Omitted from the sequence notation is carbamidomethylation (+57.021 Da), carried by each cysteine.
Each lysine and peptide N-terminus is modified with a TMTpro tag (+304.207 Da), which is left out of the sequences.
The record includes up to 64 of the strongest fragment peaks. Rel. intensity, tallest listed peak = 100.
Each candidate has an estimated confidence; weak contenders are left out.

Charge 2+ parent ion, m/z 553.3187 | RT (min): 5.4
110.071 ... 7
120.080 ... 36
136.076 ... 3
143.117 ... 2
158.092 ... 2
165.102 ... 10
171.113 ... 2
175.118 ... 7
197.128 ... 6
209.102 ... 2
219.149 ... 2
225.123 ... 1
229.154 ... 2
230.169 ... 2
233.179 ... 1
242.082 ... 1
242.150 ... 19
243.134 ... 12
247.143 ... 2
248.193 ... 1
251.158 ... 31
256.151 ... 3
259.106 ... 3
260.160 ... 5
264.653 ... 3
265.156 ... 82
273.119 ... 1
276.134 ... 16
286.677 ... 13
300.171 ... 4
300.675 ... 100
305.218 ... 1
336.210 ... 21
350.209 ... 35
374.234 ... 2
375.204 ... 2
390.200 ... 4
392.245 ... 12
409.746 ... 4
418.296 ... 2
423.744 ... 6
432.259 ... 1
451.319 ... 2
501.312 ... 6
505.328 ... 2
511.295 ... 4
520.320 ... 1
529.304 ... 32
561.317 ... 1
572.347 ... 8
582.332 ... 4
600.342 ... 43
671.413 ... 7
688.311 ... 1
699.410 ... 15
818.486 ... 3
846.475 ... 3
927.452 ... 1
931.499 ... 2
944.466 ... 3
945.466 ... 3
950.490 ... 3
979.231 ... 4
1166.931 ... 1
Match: SHAVFQI
Conf.: fairly confident
Intensity explained: 42%
Backbone bonds with an ion: 5 of 6
Specificity: one end was not made by the enzyme
Order not shown by the fragments: Q6-I7
Peaks accounted for:
110.071 ... 7 <immonium H>
120.080 ... 36 <immonium F>
136.076 ... 3 <unknown>
143.117 ... 2 <unknown>
158.092 ... 2 <unknown>
165.102 ... 10 <unknown>
171.113 ... 2 <unknown>
175.118 ... 7 <unknown>
197.128 ... 6 <unknown>
209.102 ... 2 <unknown>
219.149 ... 2 <unknown>
225.123 ... 1 <unknown>
229.154 ... 2 <unknown>
230.169 ... 2 <unknown>
233.179 ... 1 <unknown>
242.082 ... 1 <unknown>
242.150 ... 19 <y2-H2O>
243.134 ... 12 <y2-NH3>
247.143 ... 2 <unknown>
248.193 ... 1 <unknown>
251.158 ... 31 <unknown>
256.151 ... 3 <unknown>
259.106 ... 3 <unknown>
260.160 ... 5 <y2>
264.653 ... 3 <unknown>
265.156 ... 82 <unknown>
273.119 ... 1 <unknown>
276.134 ... 16 <unknown>
286.677 ... 13 <unknown>
300.171 ... 4 <unknown>
300.675 ... 100 <unknown>
305.218 ... 1 <unknown>
336.210 ... 21 <unknown>
350.209 ... 35 <b4^2>
374.234 ... 2 <unknown>
375.204 ... 2 <int VFQ>
390.200 ... 4 <y3-NH3>
392.245 ... 12 <b1>
409.746 ... 4 <unknown>
418.296 ... 2 <unknown>
423.744 ... 6 <b5^2>
432.259 ... 1 <unknown>
451.319 ... 2 <unknown>
501.312 ... 6 <a2>
505.328 ... 2 <unknown>
511.295 ... 4 <b2-H2O>
520.320 ... 1 <unknown>
529.304 ... 32 <b2>
561.317 ... 1 <unknown>
572.347 ... 8 <a3>
582.332 ... 4 <b3-H2O>
600.342 ... 43 <b3>
671.413 ... 7 <a4>
688.311 ... 1 <unknown>
699.410 ... 15 <b4>
818.486 ... 3 <a5>
846.475 ... 3 <b5>
927.452 ... 1 <unknown>
931.499 ... 2 <unknown>
944.466 ... 3 <unknown>
945.466 ... 3 <unknown>
950.490 ... 3 <unknown>
979.231 ... 4 <unknown>
1166.931 ... 1 <unknown>

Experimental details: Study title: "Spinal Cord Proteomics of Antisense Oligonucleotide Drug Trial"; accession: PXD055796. The sample comes from Homo sapiens. Recorded for this sample: run type: fraction series; material: spinal cord tissue; extract: high-pH reversed-phase peptide fraction; fraction: 86. Proteolysis: trypsin. The fragmentation method was HCD, and the measurements were made on Orbitrap Astral.